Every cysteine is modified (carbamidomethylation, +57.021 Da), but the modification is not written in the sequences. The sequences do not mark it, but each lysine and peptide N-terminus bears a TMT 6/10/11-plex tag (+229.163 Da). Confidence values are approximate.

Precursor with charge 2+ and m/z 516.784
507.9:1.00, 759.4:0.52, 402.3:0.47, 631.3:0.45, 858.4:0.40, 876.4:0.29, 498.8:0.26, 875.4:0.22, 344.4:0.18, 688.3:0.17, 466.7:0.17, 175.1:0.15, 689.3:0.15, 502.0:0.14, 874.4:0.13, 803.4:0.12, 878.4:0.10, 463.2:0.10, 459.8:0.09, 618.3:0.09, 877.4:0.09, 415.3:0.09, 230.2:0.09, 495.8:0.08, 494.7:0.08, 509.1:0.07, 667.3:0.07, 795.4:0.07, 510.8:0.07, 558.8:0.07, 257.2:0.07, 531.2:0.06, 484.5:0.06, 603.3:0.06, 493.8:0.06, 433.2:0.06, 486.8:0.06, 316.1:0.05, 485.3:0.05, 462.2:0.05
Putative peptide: NASEGAVR (confidence 0.99)
Elemental formula: C39[13C]4H74N13[15N]O15; Calculated monoisotopic mass: 1031.5563 Da; Cleavages seen: 7 of 7; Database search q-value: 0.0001; Protein's organism: Rattus norvegicus
Assigned peaks:
507.9  precursor-H2O²⁺
759.4  b6
402.3  y4
631.3  b4
858.4  b7
344.4  b1
688.3  b5
175.1  y1
689.3  y7
618.3  y6
415.3  b2
531.2  y5
603.3  a4
316.1  a1

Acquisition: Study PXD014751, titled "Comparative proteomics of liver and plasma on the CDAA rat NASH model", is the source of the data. Source organism: Rattus norvegicus. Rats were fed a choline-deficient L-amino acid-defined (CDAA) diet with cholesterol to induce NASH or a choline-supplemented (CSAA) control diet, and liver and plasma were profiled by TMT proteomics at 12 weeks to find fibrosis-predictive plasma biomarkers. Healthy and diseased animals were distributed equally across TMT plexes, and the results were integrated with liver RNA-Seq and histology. The sample: strain: Han Wistar (RjHan:WI); time: 12 weeks on diet; diet: CDAA and CSAA animals mixed in one TMT plex. Digest: trypsin. These are CID spectra acquired on Orbitrap Fusion Lumos. Fragments were measured at unit resolution, so match them within 0.5 m/z.